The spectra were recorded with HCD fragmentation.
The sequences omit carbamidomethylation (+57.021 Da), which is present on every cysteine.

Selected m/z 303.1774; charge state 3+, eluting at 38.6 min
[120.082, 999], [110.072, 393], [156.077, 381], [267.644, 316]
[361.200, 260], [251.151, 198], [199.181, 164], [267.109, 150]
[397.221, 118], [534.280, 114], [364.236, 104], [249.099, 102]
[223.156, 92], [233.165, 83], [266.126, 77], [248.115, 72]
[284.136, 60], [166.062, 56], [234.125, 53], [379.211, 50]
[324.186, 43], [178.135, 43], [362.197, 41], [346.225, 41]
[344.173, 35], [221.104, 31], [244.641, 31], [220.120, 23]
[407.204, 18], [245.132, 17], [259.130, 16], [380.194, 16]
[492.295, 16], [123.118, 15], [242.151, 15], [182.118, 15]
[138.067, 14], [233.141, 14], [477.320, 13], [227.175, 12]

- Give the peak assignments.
  156.077 y1 +H, 284.136 y2 +Q, 397.221 y3 +I, 534.280 y4 +H, 267.644 y4(2+), 324.186 y5(2+) +I, 138.067 y1-H2O, 266.126 y2-H2O, 267.109 y2-NH3, 379.211 y3-H2O, 380.194 y3-NH3, 259.130 y4-NH3(2+), 233.165 a2, 199.181 int(LI-CO), 223.156 int(IH-CO), 227.175 int(LI), 242.151 int(IQ), 251.151 int(IH), 364.236 int(LIH), 477.320 int(LIHI), 492.295 int(IHIQ), 110.072 immonium H, 120.082 immonium F

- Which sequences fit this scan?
  FLIHIQH, 99%

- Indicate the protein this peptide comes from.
  Phosphatidylinositol-3-phosphate phosphatase MTMR7 (MTMR7, Q9Y216), residues 423 to 429.